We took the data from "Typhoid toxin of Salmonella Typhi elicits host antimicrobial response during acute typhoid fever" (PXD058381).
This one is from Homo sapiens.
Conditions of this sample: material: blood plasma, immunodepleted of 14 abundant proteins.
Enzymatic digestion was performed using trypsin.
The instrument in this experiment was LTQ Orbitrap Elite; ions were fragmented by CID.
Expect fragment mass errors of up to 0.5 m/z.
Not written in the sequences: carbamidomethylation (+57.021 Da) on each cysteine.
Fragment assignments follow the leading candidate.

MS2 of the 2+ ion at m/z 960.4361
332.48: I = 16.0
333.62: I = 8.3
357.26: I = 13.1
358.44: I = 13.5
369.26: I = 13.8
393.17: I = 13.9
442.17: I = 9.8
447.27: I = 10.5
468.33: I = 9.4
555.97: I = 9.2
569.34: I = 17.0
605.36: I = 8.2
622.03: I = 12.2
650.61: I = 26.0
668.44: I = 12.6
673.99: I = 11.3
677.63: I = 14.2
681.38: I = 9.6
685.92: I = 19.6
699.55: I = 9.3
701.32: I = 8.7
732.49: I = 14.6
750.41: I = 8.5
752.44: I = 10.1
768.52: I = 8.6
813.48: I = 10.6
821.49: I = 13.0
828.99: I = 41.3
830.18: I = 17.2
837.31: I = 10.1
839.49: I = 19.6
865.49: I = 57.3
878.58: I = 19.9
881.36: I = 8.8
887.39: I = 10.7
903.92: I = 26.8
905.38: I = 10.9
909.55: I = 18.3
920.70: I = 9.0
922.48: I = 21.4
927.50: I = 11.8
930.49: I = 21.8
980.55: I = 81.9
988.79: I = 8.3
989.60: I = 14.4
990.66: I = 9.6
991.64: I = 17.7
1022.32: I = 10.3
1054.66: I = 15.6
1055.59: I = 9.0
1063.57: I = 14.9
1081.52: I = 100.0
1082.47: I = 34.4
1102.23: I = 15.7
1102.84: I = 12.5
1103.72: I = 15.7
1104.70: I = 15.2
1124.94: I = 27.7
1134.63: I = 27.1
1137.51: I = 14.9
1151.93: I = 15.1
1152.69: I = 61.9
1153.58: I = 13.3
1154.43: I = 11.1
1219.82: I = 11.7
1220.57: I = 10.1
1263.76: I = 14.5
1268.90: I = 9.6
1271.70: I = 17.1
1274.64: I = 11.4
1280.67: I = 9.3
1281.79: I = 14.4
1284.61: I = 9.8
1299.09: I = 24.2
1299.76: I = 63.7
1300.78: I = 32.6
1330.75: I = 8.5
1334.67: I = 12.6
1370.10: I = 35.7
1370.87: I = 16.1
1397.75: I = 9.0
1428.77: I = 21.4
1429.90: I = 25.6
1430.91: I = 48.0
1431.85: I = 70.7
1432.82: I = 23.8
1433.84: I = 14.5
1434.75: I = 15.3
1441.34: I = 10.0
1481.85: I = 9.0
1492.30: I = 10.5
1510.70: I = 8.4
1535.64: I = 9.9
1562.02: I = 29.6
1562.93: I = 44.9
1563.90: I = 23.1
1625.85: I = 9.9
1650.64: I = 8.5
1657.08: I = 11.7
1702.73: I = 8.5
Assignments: y10 1081.52, y9 980.55, y12 1299.76, y11 1152.69, y8 865.49, y10 M+1 1082.47, y12 M+1 1300.78, y11-H2O 1134.63, y12++ 650.61, b9-H2O 922.48, b13-NH3 1428.77, b8 839.49, y13++ 685.92, y10-H2O 1063.57, y11 M+1 1153.58, b8-H2O 821.49, y16-H2O 1625.85, b7 768.52, b7-H2O or y14++ 750.41, b12 1330.75, b16 1702.73
Top candidate: LYGSEAFATDFQDS(fo)AAAK
Estimated probability: 80%
Other contenders: none found